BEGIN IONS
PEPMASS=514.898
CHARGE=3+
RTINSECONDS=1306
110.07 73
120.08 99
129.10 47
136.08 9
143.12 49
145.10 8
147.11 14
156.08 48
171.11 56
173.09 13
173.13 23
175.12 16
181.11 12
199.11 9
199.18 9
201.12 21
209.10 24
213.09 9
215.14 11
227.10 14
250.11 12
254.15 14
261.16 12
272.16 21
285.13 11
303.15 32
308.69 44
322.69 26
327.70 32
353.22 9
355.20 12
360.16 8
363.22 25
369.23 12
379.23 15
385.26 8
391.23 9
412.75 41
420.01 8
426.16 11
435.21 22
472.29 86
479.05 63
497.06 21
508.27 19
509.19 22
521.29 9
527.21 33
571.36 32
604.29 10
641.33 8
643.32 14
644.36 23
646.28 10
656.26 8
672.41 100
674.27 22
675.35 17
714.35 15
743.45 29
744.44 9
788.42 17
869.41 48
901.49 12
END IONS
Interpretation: HAGC[+57.0215]TFPEKPDFH
Estimated confidence: 99%
Next best: nothing close
Formula: C69H95N19O20S; Theoretical neutral mass: 1541.6721 Da; Intensity explained: 33%; Protein match: Adenosine kinase (adka, Q6P3J9); Location: 347-359; Precursor neutral mass: 1541.672 Da; Residues whose order the peaks leave open: H1-A2, G3-C4, P7-E8, K9-D11
Assigned peaks: imm F 120.08, imm H 110.07, y7 869.41, y1 156.08, b5 527.21, y2 303.15, b2 209.10, b6 674.27, y7²⁺ 435.21, b5-H2O 509.19, PEKPDF internal 714.35, y5 643.32, PEK internal 355.20, a2 181.11, y2-H2O 285.13, b4 426.16, a6 646.28, PDF internal 360.16, b6-H2O 656.26

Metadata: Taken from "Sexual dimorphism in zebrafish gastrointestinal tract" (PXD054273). Sample: Danio rerio. Recorded for this sample: material: gastrointestinal tract. Proteins were digested with trypsin. Fragmentation was carried out by HCD, with Q Exactive HF as the instrument.